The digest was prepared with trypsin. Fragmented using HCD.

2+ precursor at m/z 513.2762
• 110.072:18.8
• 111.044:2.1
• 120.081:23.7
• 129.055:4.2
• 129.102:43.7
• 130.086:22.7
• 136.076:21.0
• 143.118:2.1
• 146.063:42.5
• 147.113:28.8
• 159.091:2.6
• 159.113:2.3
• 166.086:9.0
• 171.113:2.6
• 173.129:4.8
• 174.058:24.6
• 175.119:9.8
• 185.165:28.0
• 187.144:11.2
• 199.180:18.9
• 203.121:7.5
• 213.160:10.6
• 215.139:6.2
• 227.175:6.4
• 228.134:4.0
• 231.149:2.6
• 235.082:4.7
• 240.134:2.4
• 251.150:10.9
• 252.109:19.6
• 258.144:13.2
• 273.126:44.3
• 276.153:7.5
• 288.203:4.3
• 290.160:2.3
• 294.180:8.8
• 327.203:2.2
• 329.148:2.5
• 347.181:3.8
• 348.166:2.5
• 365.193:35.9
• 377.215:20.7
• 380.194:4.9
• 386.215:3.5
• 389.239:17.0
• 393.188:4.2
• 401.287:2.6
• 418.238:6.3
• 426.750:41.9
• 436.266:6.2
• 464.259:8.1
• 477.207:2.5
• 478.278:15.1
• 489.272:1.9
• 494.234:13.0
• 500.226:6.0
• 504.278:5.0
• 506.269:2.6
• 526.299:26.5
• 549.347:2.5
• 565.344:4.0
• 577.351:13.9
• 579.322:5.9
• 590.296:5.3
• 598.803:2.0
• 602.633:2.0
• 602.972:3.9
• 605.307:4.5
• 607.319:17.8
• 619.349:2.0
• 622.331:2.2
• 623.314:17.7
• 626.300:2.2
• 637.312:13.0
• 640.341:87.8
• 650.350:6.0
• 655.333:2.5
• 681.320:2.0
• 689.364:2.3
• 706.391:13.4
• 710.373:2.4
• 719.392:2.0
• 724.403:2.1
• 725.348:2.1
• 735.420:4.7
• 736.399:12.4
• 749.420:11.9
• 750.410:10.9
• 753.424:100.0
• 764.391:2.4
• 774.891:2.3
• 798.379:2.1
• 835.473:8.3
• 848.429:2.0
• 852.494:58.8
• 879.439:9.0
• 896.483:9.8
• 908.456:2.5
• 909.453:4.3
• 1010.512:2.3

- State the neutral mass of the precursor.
  Evaluating 2 × (m/z − 1.00728) gives 1024.538 Da.

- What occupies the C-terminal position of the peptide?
  Lysine [K].

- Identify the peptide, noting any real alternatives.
  [Acetyl]-MVINHLEK
Match confidence: secure
Runners-up: none found

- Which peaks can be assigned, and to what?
  y1 = 147.113, y2 = 276.153, y3 = 389.239, y4 = 526.299, y5 = 640.341, y6 = 753.424, y6++ = 377.215, y7 = 852.494, y7++ = 426.750, b1 = 174.058, b2 = 273.126, b3 = 386.215, b5 = 637.312, b7 = 879.439, y1-H2O = 129.102, y1-NH3 = 130.086, y2-H2O = 258.144, y5-H2O = 622.331, y5-NH3 = 623.314, y6-H2O = 735.420, y6-NH3 = 736.399, y7-NH3 = 835.473, y7-NH3++ = 418.238, a1 = 146.063, internal VI-CO = 185.165, internal VI = 213.160, internal IN = 228.134, internal HL = 251.150, internal NH = 252.109, internal VIN = 327.203, internal INH = 365.193, internal HLE = 380.194, internal VINH = 464.259, internal INHL = 478.278, internal NHLE = 494.234, imm H = 110.072

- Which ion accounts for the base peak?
  Peak m/z 753.424 -> y6: the last 6 residues (INHLEK), charge 1+.

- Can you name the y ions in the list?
  y1, y2, y3, y4, y5, y6 and y7.

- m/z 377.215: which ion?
  The peak at m/z 377.215 is y6++: the last 6 residues (INHLEK), charge 2+.